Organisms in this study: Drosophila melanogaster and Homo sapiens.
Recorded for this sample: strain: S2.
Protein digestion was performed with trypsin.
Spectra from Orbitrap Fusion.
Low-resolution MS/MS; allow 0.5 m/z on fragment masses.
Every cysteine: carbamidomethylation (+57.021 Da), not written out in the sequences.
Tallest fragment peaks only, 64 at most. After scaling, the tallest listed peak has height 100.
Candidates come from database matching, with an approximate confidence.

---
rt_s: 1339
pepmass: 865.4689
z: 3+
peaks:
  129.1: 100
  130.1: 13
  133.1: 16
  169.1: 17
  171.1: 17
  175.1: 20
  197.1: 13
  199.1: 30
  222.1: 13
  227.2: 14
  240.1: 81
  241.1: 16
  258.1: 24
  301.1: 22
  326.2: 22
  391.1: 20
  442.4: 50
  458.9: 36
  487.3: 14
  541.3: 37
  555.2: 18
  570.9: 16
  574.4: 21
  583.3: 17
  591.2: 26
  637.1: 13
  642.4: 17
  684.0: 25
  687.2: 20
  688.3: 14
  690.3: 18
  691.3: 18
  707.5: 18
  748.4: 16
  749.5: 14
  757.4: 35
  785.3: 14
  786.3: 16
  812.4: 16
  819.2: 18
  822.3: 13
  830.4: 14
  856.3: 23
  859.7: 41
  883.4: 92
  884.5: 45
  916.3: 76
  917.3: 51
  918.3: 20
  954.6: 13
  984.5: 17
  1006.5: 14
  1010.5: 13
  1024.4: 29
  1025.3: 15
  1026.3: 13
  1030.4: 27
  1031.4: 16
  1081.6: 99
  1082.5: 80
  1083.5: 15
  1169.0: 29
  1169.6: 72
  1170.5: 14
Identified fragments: y4 = 487.3, y5 +S = 574.4, y6 +L = 687.2, y7 +V = 786.3, y8 +P = 883.4, y8(2+) = 442.4, y9 +T = 984.5, y10 +P = 1081.6, y10(2+) = 541.3, y18(2+) = 1006.5, y21(2+) +PVE = 1169.6, b2 +KE = 258.1, b5 +PVE = 583.3, b7 +TK = 812.4, b11(2+) = 642.4, b13(2+) +TE = 757.4, b15(2+) +PT = 856.3, b17(2+) +PV = 954.6, y1-H2O = 129.1, b2-H2O = 240.1, b13-H2O(2+) = 748.4, a5 = 555.2, precursor-H2O(3+) = 859.7, y8 isotope = 884.5, y10 isotope = 1082.5
Putative peptide: KEPVETKQEVDTEPTPVLSNLIK
Assignment confidence: firm, 99%
Also possible: none in contention
Mods: none
Theoretical neutral mass: 2593.3851 Da
Share of listed intensity explained: 55%
Bonds covered: 11 of 22
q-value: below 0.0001
Protein match: Uncharacterized protein, isoform B (Dmel\CG10600, B7YZX6)
Location: 355-377
Neutral mass: 2593.385 Da
Order not fixed by the main ion series: K1-E2, P3-E5, T6-K7, Q8-D11, T12-E13, N20-K23